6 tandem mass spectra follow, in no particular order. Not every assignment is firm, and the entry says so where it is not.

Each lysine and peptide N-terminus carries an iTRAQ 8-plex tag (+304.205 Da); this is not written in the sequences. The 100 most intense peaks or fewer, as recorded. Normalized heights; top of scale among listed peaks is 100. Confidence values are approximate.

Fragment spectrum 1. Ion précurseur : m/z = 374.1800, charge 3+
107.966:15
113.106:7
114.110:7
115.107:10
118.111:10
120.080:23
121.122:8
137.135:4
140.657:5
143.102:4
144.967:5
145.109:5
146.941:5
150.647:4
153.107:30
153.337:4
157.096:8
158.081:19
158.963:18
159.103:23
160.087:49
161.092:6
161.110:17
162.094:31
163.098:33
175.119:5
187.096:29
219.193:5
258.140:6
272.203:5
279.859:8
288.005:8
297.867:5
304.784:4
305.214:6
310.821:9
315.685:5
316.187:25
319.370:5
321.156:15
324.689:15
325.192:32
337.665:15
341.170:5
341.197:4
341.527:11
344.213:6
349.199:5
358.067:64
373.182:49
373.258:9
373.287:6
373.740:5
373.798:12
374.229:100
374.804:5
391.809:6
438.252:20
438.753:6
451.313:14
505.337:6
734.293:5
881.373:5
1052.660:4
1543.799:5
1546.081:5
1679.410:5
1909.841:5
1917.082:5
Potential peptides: no peptide assigned

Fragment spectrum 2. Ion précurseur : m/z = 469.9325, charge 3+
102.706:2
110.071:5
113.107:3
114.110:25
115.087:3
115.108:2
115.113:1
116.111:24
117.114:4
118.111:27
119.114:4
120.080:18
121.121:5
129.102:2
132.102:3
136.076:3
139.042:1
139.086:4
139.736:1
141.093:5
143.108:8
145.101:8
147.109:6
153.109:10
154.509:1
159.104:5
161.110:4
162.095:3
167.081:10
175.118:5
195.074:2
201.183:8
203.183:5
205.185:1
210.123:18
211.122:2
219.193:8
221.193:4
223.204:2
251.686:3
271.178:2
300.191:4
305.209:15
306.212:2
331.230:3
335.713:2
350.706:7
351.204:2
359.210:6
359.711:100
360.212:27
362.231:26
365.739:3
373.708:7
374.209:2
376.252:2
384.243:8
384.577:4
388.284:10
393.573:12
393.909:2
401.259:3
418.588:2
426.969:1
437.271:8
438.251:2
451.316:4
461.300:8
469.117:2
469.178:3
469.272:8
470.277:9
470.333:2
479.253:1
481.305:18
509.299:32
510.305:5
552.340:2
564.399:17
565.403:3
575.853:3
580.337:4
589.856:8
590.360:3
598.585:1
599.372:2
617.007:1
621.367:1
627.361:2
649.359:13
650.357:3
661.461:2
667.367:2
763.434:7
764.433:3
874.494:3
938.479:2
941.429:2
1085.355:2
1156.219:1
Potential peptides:
  GFAS[+79.9663]PKI (confidence 0.80)
  another sequence or form (confidence 0.20)
Identified fragments:
m/z 113.107: tag reporter
m/z 114.110: tag reporter
m/z 115.108: tag reporter
m/z 115.113: tag reporter
m/z 116.111: tag reporter
m/z 117.114: tag reporter
m/z 118.111: tag reporter
m/z 119.114: tag reporter
m/z 121.121: tag reporter
m/z 132.102: y1
m/z 305.209: whole tag
m/z 306.212: whole tag M+1
m/z 331.230: y3^2
m/z 362.231: b1
m/z 365.739: y4-H3PO4^2
m/z 401.259: y5-H3PO4^2
m/z 437.271: parent-H3PO4^3
m/z 481.305: a2
m/z 509.299: b2
m/z 510.305: b2 M+1
m/z 552.340: a3
m/z 564.399: y2
m/z 565.403: y2 M+1
m/z 580.337: b3
m/z 589.856: b6-H3PO4^2
m/z 590.360: b6-H3PO4^2 M+1
m/z 649.359: b4-H3PO4
m/z 650.357: b4-H3PO4 M+1
m/z 661.461: y3

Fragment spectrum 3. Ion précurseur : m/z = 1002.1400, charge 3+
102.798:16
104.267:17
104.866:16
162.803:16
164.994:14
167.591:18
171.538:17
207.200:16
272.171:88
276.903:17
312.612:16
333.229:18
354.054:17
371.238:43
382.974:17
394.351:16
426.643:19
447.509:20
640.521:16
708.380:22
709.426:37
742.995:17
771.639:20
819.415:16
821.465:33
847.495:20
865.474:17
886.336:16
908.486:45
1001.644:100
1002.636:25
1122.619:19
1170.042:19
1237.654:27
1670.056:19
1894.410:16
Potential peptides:
  NTTSISSSTNSDAVDGEASS[+79.9663]PVAAVPR (confidence 0.70)
  NTTSISSSTNSDAVDGEAS[+79.9663]SPVAAVPR (confidence 0.10)
  another sequence or form (confidence 0.20)
Localization is not certain.
Identified fragments (top candidate):
m/z 272.171: y2
m/z 371.238: y3
m/z 708.380: b4
m/z 709.426: y7
m/z 821.465: b5
m/z 865.474: y9-H3PO4
m/z 908.486: b6

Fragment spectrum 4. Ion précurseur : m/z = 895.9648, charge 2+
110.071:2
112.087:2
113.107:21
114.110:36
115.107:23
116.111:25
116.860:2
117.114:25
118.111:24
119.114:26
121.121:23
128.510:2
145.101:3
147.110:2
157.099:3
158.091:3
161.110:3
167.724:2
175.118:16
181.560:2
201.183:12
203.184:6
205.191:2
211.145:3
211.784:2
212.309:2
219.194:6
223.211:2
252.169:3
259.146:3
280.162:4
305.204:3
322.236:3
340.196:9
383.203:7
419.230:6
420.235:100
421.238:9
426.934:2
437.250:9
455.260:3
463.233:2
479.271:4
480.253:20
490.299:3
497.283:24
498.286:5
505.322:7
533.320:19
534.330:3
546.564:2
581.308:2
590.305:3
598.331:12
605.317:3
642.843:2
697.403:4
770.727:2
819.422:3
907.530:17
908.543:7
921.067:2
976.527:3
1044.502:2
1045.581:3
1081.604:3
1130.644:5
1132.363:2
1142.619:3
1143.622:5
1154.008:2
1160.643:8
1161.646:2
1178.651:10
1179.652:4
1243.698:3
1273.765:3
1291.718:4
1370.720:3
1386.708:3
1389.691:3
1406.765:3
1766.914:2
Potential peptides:
  DIPSS[+79.9663]PLVTPPGAR (confidence 0.70)
  DIPS[+79.9663]SPLVTPPGAR (confidence 0.15)
  another sequence or form (confidence 0.15)
Localization is not certain.
Protein match: HSF-type DNA-binding domain-containing protein (PHATRDRAFT_48361, B7G6V6) | Species: Phaeodactylum tricornutum
Identified fragments (top candidate):
m/z 112.087: Imm-R-NH3
m/z 113.107: tag reporter
m/z 114.110: tag reporter
m/z 115.107: tag reporter
m/z 116.111: tag reporter
m/z 117.114: tag reporter
m/z 118.111: tag reporter
m/z 119.114: tag reporter
m/z 121.121: tag reporter
m/z 158.091: y1-NH3
m/z 175.118: y1
m/z 211.145: internal IP
m/z 340.196: y7-H2O^2
m/z 383.203: y4-NH3
m/z 420.235: b1
m/z 421.238: b1 M+1
m/z 480.253: y5-NH3
m/z 497.283: y5
m/z 498.286: y5 M+1
m/z 505.322: a2
m/z 533.320: b2
m/z 581.308: y6-NH3
m/z 598.331: y6
m/z 697.403: y7
m/z 907.530: y9
m/z 1160.643: y12-H3PO4
m/z 1161.646: y12-H3PO4 M+1

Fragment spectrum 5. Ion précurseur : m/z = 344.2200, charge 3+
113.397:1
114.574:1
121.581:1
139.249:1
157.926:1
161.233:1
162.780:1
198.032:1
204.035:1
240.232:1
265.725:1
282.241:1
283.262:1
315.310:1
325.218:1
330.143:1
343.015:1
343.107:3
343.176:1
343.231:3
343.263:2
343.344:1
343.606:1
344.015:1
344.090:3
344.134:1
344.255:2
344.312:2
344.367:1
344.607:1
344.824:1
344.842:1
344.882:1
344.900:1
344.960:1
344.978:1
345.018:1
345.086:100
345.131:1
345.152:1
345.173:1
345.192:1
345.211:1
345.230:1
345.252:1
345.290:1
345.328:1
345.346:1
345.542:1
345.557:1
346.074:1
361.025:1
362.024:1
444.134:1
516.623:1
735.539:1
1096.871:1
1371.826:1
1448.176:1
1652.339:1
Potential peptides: no peptide assigned

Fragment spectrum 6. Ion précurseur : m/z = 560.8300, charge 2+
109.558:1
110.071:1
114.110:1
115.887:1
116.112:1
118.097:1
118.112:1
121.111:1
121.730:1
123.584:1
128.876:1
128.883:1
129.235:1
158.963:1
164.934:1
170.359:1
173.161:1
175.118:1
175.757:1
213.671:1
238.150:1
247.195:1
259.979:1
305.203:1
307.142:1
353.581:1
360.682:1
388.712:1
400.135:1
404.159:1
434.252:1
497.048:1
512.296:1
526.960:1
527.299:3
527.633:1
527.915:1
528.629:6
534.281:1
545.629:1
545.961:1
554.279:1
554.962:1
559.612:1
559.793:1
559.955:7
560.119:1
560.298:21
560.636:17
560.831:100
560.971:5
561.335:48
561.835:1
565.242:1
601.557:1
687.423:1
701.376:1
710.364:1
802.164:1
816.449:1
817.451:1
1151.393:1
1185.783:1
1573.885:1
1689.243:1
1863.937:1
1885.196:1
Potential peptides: no reliable match

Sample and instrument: Sample organism: Phaeodactylum tricornutum. Trypsin digestion, iTRAQ 8-plex labelling, fractionation, IMAC phosphopeptide enrichment for phospho runs, LC-MS/MS on LTQ Orbitrap Velos or Velos Pro. The peptides come from proteins digested with trypsin. The instrument used was LTQ Orbitrap Velos.